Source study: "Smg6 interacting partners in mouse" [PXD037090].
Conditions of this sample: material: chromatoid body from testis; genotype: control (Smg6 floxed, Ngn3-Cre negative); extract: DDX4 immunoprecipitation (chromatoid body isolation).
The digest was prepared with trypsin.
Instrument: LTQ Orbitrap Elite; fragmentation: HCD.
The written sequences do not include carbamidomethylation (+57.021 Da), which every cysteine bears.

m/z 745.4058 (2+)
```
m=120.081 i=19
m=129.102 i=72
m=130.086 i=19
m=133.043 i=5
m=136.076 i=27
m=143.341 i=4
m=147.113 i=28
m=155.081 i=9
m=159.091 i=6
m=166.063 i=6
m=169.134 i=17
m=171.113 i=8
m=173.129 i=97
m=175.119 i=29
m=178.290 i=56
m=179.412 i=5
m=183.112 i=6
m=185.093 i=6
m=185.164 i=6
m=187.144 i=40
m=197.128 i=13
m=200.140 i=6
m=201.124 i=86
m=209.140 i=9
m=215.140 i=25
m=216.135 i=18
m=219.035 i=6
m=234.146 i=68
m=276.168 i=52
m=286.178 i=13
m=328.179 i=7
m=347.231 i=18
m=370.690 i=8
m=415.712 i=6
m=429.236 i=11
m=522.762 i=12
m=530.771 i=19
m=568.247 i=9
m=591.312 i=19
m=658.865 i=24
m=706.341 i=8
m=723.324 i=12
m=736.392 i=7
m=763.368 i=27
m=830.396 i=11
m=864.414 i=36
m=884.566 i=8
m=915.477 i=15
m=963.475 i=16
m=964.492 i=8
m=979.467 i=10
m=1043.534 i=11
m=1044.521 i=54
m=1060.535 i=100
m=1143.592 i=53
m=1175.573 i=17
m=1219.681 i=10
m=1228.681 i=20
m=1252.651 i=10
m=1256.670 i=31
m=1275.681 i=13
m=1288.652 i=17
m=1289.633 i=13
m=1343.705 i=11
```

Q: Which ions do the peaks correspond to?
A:
m/z 129.102: y1-H2O
m/z 234.146: y2
m/z 1044.521: b9
m/z 1143.592: b10
m/z 187.144: a2
m/z 1256.670: b11
m/z 147.113: y1
m/z 215.140: b2
m/z 1228.681: a11
m/z 130.086: y1-NH3
m/z 347.231: y3
m/z 216.135: y2-H2O
m/z 915.477: b8
m/z 197.128: b2-H2O
m/z 1275.681: y11
m/z 286.178: b3
m/z 522.762: b9^2
m/z 1343.705: b12

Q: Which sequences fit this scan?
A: TLAMNRLDEVISK (confident, 99%)
Probably co-isolated: TVLDPVTGDLSDTR, 2+, precursor 744.88. Ions: y1 175.119, b2 201.124, y2 276.168, b4 429.236, y5 591.312, y6 706.341, y8 864.414, y9 963.475, y10 1060.535, y12 1288.652